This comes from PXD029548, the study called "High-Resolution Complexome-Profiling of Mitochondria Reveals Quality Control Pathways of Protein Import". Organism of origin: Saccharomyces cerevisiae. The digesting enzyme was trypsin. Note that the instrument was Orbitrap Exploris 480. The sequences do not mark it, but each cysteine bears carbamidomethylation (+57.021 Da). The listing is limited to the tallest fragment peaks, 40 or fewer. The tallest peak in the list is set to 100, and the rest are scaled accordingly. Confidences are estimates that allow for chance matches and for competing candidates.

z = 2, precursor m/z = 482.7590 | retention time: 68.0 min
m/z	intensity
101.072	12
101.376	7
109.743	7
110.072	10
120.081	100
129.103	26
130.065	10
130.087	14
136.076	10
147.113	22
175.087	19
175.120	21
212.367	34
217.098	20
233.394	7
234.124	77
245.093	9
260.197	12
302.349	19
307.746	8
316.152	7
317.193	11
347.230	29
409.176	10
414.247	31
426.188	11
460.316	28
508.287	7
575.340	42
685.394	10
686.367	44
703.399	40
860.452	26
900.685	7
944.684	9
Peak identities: y1 (147.11), y2 (260.20), y3 (347.23), y4 (460.32), y5 (575.34), y6 (703.40), y1-H2O (129.10), y1-NH3 (130.09), y6-H2O (685.39), y6-NH3 (686.37), b2-NH3 (245.09), a2 (234.12), int(DLS) (316.15), Imm-Q (101.07), Imm-F (120.08)
Plausible peptides:
  NFQDLSLK, 99%
Precursor mass error: +0.9 ppm; Intensity explained: 63%; Backbone bonds with an ion: 6 of 7; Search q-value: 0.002; From protein: Ribonuclease P protein component, mitochondrial (RPM2, Q02773); Precursor neutral mass: 963.503 Da